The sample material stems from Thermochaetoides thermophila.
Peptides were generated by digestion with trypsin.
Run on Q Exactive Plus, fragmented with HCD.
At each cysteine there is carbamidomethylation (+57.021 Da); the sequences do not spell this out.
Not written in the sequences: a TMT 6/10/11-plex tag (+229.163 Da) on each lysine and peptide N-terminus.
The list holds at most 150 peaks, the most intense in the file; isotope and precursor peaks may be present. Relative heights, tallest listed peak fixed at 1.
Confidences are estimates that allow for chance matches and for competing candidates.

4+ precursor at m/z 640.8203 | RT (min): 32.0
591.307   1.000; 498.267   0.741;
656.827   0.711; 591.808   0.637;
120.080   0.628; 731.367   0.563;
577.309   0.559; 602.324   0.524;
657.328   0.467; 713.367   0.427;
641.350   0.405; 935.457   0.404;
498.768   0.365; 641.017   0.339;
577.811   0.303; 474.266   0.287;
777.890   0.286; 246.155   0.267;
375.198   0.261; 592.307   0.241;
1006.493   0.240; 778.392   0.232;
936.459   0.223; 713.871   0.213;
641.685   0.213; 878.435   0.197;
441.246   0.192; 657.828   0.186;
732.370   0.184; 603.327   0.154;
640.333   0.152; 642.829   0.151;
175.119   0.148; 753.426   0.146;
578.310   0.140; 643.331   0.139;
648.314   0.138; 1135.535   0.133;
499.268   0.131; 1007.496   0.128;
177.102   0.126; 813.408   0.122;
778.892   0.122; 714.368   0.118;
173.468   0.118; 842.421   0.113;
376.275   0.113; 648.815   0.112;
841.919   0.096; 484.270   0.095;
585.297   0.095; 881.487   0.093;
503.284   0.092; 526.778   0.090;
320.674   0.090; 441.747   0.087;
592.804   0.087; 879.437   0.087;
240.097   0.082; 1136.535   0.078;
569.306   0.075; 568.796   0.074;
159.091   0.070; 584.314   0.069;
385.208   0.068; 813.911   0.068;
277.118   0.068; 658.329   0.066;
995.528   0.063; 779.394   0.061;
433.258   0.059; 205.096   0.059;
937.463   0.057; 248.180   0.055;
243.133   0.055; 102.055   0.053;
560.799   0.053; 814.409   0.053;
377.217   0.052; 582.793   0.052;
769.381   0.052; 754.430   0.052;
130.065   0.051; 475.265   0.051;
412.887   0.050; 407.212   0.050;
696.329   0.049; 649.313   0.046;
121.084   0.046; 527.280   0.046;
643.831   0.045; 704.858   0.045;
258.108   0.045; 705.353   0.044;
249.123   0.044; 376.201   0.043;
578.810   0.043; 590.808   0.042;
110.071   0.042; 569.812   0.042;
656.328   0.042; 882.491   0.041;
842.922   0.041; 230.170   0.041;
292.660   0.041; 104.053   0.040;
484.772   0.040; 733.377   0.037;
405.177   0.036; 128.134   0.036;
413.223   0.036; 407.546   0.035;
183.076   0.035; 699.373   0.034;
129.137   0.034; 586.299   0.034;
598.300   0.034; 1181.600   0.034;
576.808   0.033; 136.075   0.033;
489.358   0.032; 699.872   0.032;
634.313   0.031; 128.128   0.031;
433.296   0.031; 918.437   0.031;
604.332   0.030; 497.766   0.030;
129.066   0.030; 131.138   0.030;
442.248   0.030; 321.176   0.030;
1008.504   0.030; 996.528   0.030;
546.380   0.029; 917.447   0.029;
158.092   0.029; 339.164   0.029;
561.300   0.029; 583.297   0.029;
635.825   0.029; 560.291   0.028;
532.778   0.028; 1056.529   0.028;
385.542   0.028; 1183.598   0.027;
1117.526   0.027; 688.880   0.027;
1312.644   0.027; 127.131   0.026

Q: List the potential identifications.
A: AAMHLQNWMIEAGFEQVEAR [firm]

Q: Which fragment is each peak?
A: imm. E = 102.055, imm. M = 104.053, imm. H = 110.071, imm. F = 120.080, imm. F iso1 = 121.084, tag reporter = 127.131, tag reporter = 128.128, tag reporter = 128.134, int(AG) = 129.066, tag reporter = 129.137, tag reporter = 131.138, y1-NH3 = 158.092, imm. W = 159.091, y1 = 175.119, int(GF-CO) = 177.102, int(GF) = 205.096, intact tag = 230.170, int(EQ-H2O) = 240.097, int(IE) = 243.133, y2 = 246.155, int(FE-CO) = 249.123, int(EQ) = 258.108, int(FE) = 277.118, y5-H2O++ = 292.660, b4++ = 320.674, b4++ iso1 = 321.176, y3 = 375.198, y3 iso1 = 376.201, b5++ = 377.217, int(FEQ) = 405.177, b6++ = 441.246, b6++ iso1 = 441.747, b6++ iso2 = 442.248, y4 = 474.266, y4 iso1 = 475.265, b7++ = 498.267, b7++ iso1 = 498.768, b7++ iso2 = 499.268, b3 = 503.284, b8-NH3++ = 582.793, b8-NH3++ iso1 = 583.297, y5-H2O = 584.314, y5-NH3 = 585.297, y5-NH3 iso1 = 586.299, b8++ = 591.307, b8++ iso1 = 591.808, b8++ iso2 = 592.307, b8++ iso3 = 592.804, y5 = 602.324, y5 iso1 = 603.327, y5 iso2 = 604.332, b9-NH3++ = 648.314, b9-NH3++ iso1 = 648.815, b9-NH3++ iso2 = 649.313, b9++ = 656.827, b9++ iso1 = 657.328, b9++ iso2 = 657.828, b9++ iso3 = 658.329, b10-NH3++ = 704.858, b10-NH3++ iso1 = 705.353, b10++ = 713.367, b10++ iso1 = 713.871, b10++ iso2 = 714.368, y6 = 731.367, y6 iso1 = 732.370, y6 iso2 = 733.377, b5 = 753.426, b5 iso1 = 754.430, b11-NH3++ = 769.381, b11++ = 777.890, b11++ iso1 = 778.392, b11++ iso2 = 778.892, b11++ iso3 = 779.394, b12++ = 813.408, b12++ iso1 = 813.911, b12++ iso2 = 814.409, b13++ = 841.919, b13++ iso1 = 842.421, b13++ iso2 = 842.922, y7 = 878.435, y7 iso1 = 879.437, b6 = 881.487, b6 iso1 = 882.491, y8-H2O = 917.447, y8-NH3 = 918.437, y8 = 935.457, y8 iso1 = 936.459, y8 iso2 = 937.463, b7 = 995.528, b7 iso1 = 996.528, y9 = 1006.493, y9 iso1 = 1007.496, y9 iso2 = 1008.504, y10-H2O = 1117.526, y10 = 1135.535, y10 iso1 = 1136.535, b8 = 1181.600, b9 = 1312.644

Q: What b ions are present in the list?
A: b3, b4, b5, b6, b7, b8, b9, b10, b11, b12 and b13.

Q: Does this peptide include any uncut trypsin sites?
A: Count: 0.

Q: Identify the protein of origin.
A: S-adenosyl-L-methionine-dependent methyltransferase (CTHT_0029470, G0S859, Chaetomium thermophilum), residues 229 to 248.